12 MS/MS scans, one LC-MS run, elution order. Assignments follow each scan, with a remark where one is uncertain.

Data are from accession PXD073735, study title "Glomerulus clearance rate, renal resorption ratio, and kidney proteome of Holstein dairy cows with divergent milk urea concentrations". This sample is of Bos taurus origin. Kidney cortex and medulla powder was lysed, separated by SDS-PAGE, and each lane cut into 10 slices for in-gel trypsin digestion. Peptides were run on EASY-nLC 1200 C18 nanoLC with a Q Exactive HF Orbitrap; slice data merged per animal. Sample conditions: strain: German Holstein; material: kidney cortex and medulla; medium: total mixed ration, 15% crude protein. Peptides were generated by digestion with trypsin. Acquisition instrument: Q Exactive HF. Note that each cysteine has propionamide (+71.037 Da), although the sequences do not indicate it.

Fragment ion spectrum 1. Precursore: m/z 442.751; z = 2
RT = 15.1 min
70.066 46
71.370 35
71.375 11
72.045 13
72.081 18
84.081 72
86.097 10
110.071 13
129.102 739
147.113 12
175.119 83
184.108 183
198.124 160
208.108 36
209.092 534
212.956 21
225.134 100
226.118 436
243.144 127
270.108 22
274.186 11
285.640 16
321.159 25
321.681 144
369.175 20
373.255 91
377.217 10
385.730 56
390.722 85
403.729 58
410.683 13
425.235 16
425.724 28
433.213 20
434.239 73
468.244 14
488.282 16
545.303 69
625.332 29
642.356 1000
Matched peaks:
y1 175.119
y2 274.186
y3 373.255
y4 488.282
y5 545.303
y6 642.356
y6²⁺ 321.681
y7²⁺ 385.730
b2 243.144
y6-NH3 625.332
y7-NH3²⁺ 377.217
b2-H2O 225.134
b2-NH3 226.118
p-NH3²⁺ 434.239
int. PGD 270.108
int. PGDV 369.175
int. PGDVV 468.244
imm. P 70.066
imm. V 72.081
imm. K-NH3 84.081
Candidates, best first:
1) NKPGDVVR	confident, 99%
Elemental formula: C37H65N13O12
Calculated monoisotopic mass: 883.4876 Da
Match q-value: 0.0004
From protein: Cytosol aminopeptidase (LAP3, P00727)

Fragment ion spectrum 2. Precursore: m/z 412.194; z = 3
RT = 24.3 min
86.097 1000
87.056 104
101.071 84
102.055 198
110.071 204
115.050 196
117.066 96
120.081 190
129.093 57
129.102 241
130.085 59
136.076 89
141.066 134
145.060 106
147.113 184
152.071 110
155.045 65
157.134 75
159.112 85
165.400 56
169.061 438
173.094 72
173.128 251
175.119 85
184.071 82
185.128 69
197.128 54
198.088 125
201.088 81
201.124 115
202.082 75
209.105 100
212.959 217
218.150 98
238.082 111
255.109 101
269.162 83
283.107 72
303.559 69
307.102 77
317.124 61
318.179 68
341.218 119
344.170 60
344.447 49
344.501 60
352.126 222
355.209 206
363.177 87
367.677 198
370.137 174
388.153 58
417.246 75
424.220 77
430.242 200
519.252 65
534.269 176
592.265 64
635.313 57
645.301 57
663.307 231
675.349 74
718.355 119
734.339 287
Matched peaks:
y1 147.113
y2 218.150
y4 534.269
y5 663.307
y6 734.339
y6²⁺ 367.677
y7²⁺ 424.220
b5 388.153
y1-H2O 129.102
y1-NH3 130.085
y2-NH3 201.124
y5-H2O 645.301
b2-H2O 169.061
b4-H2O 283.107
b5-H2O 370.137
a1 102.055
int. GG-CO 87.056
int. GG 115.050
int. GS-CO 117.066
int. GS 145.060
int. LA-CO 157.134
int. AE-CO 173.094
int. GGS-H2O 184.071
int. LA 185.128
int. AE 201.088
int. GGS 202.082
int. YH[Oxidation] 317.124
imm. L/I 86.097
imm. H 110.071
imm. Y 136.076
Candidates, best first:
1) EGGGSLAEYH[Oxidation]AK	tentative, 45%
2) another sequence or form	tentative, 55%

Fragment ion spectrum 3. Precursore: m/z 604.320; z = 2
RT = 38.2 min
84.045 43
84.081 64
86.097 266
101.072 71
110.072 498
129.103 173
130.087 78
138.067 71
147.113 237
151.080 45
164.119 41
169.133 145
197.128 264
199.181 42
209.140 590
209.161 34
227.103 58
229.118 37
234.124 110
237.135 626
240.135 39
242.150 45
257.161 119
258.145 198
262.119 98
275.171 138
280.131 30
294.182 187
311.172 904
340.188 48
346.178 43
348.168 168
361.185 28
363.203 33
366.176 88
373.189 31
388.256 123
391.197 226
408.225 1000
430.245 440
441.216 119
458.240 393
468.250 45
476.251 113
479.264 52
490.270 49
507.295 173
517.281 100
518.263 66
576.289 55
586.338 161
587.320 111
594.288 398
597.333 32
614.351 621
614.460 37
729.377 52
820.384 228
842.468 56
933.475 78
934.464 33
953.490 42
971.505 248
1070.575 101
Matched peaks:
y1 147.113
y2 275.171
y3 388.256
y5 614.351
y6 729.377
y7 842.468
y8 971.505
y9 1070.575
b2 237.135
b3 366.176
b4 479.264
b5 594.288
b6²⁺ 346.178
b7 820.384
b8 933.475
y1-H2O 129.103
y1-NH3 130.087
y2-H2O 257.161
y2-NH3 258.145
y8-H2O 953.490
b3-H2O 348.168
a2 209.140
int. PE 227.103
int. VE 229.118
int. IQ 242.150
int. PEI 340.188
imm. E-H2O 84.045
imm. K-NH3 84.081
imm. L/I 86.097
imm. Q 101.072
imm. H 110.072
Candidates, best first:
1) HVEIDPEIQK	confident, 99%
Elemental formula: C53H86N14O18
Calculated monoisotopic mass: 1206.6245 Da
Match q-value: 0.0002
From protein: KRT4 protein (KRT4, A4IFP2)

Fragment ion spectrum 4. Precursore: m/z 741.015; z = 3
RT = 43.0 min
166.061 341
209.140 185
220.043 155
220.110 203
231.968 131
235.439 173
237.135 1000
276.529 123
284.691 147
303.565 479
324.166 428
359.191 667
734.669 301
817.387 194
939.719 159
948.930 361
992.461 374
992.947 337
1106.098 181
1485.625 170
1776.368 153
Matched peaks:
y3 359.191
y7 817.387
y12 1485.625
y17²⁺ 948.930
y18²⁺ 992.461
b2 237.135
b3 324.166
a2 209.140
p-H2O³⁺ 734.669
Candidates, best first:
1) VHSPSGAVEECHVSELEPDK at M+1	fairly confident, 90%
Elemental formula: C93H146N26O35S
Calculated monoisotopic mass: 2219.0165 Da
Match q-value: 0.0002
From protein: Filamin B (FLNB, E1BKX7)

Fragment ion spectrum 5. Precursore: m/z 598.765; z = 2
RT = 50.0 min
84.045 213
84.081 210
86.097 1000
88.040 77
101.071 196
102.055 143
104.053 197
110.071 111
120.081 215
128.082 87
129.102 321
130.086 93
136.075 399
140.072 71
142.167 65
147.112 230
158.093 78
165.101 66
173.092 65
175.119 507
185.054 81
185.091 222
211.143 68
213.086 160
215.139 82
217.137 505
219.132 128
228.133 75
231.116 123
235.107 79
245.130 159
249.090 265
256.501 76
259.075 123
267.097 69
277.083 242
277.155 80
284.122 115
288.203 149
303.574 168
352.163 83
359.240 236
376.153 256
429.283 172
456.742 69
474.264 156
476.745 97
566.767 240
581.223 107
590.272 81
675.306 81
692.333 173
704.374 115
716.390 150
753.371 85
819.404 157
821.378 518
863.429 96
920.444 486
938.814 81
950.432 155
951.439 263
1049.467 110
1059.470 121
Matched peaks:
y1 175.119
y2 288.203
y3 359.240
y4 474.264
y5 692.333
y6 821.378
y7 920.444
b2 277.083
b3 376.153
y1-NH3 158.093
y5-NH3 675.306
b2-CH4SO 213.086
b2-H2O 259.075
a2 249.090
p-CH4SO²⁺ 566.767
imm. E-H2O 84.045
imm. L/I 86.097
imm. D 88.040
imm. E 102.055
imm. M 104.053
Candidates, best first:
1) M[Oxidation]EVEW[Dioxidation]DALR	fairly confident, 90%
Elemental formula: C50H77N13O19S
Calculated monoisotopic mass: 1195.5179 Da
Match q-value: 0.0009

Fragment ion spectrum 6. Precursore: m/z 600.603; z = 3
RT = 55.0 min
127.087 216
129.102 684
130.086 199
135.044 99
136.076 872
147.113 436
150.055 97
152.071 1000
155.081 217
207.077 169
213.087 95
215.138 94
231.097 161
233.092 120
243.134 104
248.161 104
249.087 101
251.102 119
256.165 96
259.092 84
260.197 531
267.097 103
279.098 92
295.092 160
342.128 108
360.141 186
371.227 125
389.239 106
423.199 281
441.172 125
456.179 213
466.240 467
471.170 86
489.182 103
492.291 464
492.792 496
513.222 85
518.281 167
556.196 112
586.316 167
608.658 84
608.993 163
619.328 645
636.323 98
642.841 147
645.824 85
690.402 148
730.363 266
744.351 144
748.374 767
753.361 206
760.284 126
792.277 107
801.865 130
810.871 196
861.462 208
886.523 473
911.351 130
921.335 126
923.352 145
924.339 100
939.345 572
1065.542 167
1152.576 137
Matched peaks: nothing assigned
Candidates, best first: not identified

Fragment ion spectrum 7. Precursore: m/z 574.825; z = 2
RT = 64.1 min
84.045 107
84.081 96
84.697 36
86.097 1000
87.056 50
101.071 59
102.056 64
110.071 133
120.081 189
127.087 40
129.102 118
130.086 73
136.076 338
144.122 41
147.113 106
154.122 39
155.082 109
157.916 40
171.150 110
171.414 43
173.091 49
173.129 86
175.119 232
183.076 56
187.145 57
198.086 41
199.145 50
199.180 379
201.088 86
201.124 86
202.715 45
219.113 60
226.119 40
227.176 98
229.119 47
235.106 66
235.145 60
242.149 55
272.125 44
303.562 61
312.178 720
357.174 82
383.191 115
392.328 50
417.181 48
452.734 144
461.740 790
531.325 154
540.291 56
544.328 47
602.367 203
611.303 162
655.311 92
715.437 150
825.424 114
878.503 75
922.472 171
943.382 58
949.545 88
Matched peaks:
y1 175.119
y2 312.178
y4 540.291
y5 655.311
y7 825.424
y8 922.472
y8²⁺ 461.740
b2 227.176
y8-H2O²⁺ 452.734
a2 199.180
int. PG-CO 127.087
int. PG 155.082
int. LD-CO 201.124
int. LD 229.119
int. PGLD 383.191
int. PGLDLN[Deamidated] 611.303
imm. L/I 86.097
imm. H 110.071
Candidates, best first:
1) LLPGLDLN[Deamidated]HR	confident, 99%
Elemental formula: C51H85N15O15
Calculated monoisotopic mass: 1147.6350 Da
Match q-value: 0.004
From protein: Neprilysin (MME, E1BPL8)

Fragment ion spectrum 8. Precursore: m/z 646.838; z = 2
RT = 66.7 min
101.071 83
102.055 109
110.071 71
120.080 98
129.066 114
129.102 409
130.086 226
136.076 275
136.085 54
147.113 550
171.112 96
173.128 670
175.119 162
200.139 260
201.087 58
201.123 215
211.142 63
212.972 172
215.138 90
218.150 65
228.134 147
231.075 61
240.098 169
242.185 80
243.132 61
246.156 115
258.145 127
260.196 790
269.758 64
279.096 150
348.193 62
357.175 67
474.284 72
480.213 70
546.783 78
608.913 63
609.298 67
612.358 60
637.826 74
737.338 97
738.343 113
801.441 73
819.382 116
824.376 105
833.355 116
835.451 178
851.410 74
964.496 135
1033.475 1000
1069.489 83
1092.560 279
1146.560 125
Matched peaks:
y1 147.113
y2 260.196
y4 474.284
y7 835.451
y8 964.496
y10 1092.560
y10²⁺ 546.783
b2 201.123
b3 258.145
b8 819.382
b10 1033.475
b11 1146.560
y1-H2O 129.102
y1-NH3 130.086
y2-H2O 242.185
a2 173.128
p-H2O²⁺ 637.826
int. GA-CO 101.071
int. GA 129.066
int. LG 171.112
int. AE 201.087
int. PL 211.142
imm. E 102.055
Candidates, best first:
1) SLGAEPLEVDLK, carrying a sodium ion in place of a proton (+21.982 Da) at an undetermined site	fairly confident, 90%
From protein: NAD(P) transhydrogenase, mitochondrial (NNT, P11024)

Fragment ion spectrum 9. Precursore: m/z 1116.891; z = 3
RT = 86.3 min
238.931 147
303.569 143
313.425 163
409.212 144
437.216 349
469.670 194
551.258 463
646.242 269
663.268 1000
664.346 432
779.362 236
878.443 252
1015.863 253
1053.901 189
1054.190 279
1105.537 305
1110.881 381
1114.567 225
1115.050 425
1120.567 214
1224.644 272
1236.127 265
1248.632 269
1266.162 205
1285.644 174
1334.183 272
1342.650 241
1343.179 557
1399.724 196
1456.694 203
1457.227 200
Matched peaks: nothing assigned
Candidates, best first: unknown

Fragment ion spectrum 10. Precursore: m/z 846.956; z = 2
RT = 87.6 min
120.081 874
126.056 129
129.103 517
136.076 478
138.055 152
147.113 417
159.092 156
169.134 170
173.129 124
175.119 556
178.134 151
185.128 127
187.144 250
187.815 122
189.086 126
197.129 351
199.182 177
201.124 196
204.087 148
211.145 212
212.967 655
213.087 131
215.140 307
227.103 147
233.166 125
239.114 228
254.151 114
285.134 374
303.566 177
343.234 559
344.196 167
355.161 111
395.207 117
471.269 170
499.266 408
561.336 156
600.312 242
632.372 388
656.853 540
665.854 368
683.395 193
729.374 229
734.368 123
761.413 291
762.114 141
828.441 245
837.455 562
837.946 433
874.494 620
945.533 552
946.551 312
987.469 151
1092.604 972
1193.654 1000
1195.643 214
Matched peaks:
y1 175.119
y5 561.336
y6 632.372
y7 761.413
y8 874.494
y9 945.533
y10 1092.604
y11 1193.654
y12²⁺ 665.854
b2 215.140
b4 499.266
b5 600.312
y12-H2O²⁺ 656.853
b2-H2O 197.129
b3-H2O 344.196
b6-H2O 729.374
a2 187.144
a4 471.269
p-H2O²⁺ 837.455
p-NH3²⁺ 837.946
int. AL 185.128
int. HT 239.114
int. FH 285.134
imm. F 120.081
Candidates, best first:
1) LTFHTFALEAATTLR at M+1	confident, 99%
Elemental formula: C78H122N20O22
Calculated monoisotopic mass: 1690.9043 Da
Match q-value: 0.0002
From protein: Cubilin (CUBN, F1MKV7)

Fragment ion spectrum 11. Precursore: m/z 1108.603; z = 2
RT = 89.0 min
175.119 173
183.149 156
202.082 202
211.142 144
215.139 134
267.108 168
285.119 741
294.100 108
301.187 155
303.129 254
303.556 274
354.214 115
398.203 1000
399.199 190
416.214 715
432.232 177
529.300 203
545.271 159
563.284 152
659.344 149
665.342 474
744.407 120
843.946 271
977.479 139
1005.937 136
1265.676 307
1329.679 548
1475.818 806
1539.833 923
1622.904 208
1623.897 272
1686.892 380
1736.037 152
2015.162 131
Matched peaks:
y3 301.187
y4 432.232
y7 744.407
y12 1329.679
y12²⁺ 665.342
y14 1539.833
y15 1686.892
y15²⁺ 843.946
b2 202.082
b3 303.129
b4 416.214
b5 529.300
y14-CH4SO 1475.818
y15-CH4SO 1622.904
b3-H2O 285.119
b4-H2O 398.203
b6-NH3 659.344
int. PL-CO 183.149
int. PL 211.142
int. TI 215.139
y15-CH4SO 13C 1623.897
Candidates, best first:
1) NSTIIFPLPIDM[Oxidation]LQAIMGPK at M+1	fairly confident, 90%
Elemental formula: C101H167N23O28S2
Calculated monoisotopic mass: 2214.1792 Da
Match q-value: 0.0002
From protein: STOM protein (STOM, A8E4P3)

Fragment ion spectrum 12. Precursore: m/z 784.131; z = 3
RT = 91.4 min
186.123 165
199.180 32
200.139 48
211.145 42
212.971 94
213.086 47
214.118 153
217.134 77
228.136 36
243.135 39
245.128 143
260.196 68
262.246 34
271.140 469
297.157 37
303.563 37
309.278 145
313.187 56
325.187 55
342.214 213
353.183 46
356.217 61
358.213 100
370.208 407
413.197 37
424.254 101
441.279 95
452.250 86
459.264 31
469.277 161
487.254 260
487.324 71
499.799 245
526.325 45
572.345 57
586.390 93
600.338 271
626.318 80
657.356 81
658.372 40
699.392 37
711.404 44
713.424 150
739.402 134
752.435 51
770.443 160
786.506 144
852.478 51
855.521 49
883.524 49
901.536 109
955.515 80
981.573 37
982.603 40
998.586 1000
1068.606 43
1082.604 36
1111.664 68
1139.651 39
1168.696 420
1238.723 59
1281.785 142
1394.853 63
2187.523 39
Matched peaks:
y2 260.196
y4 487.324
y5 586.390
y7 786.506
y8 901.536
y9 998.586
y9²⁺ 499.799
y10 1111.664
y11 1168.696
y12 1281.785
y13 1394.853
b3 271.140
b4 370.208
b5 469.277
b9 955.515
b10 1068.606
b12 1238.723
y8-H2O 883.524
y9-NH3 981.573
b4-NH3 353.183
b5-NH3 452.250
a4 342.214
a5 441.279
int. VN-CO 186.123
int. NI-CO 200.139
int. LP 211.145
int. PD 213.086
int. VN 214.118
int. PF-CO 217.134
int. NI 228.136
int. LE 243.135
int. PF 245.128
int. VNV 313.187
int. LEL 356.217
int. PFL 358.213
int. PFLE 487.254
int. PFLEL 600.338
int. PDSIVN 626.318
int. PFLELI 713.424
Candidates, best first:
1) GVNVVPFLELIGLPDSIVNILK at M+1	confident, 99%
Elemental formula: C111H185N25O30
Calculated monoisotopic mass: 2348.3719 Da
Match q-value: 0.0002
From protein: Protein FAM210A (FAM210A, Q05B67)